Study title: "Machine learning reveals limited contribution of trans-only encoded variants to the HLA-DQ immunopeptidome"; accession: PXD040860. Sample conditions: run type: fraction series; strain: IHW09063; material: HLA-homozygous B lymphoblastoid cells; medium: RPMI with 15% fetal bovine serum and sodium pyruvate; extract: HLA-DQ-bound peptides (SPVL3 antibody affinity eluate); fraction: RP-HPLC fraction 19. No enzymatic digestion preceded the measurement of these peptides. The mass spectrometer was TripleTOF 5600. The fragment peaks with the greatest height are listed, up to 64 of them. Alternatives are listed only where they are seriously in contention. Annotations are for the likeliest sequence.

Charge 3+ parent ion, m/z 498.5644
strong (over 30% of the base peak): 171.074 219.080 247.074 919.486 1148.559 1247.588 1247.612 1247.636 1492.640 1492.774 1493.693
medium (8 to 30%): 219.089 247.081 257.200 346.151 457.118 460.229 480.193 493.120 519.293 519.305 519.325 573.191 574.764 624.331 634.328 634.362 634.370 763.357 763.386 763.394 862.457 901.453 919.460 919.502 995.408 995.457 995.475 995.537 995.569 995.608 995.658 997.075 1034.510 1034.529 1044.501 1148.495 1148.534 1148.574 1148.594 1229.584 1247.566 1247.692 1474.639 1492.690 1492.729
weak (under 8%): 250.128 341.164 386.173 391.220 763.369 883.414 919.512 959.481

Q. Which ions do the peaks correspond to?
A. 250.128 [y2], 519.305 [y4], 634.328 [y5], 763.369 [y6], 862.457 [y7], 919.460 [y8], 460.229 [y8^2+], 1034.510 [y9], 1148.534 [y10], 574.764 [y10^2+], 1247.612 [y11], 624.331 [y11^2+], 247.074 [b2], 346.151 [b3], 901.453 [y8-H2O], 1229.584 [y11-H2O], 219.080 [a2]

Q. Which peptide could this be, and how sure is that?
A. DMVNDGVEDLRCK
Est. probability: 0.99
Not ruled out: none close

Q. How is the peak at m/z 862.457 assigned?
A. Ion: y7. m/z: 862.457. Corresponds to the last 7 residues (VEDLRCK), charge 1+.

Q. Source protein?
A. Glutathione S-transferase P (GSTP1, P09211), residues 91 to 103.

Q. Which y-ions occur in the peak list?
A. y2, y4, y5, y6, y7, y8, y9, y10 and y11.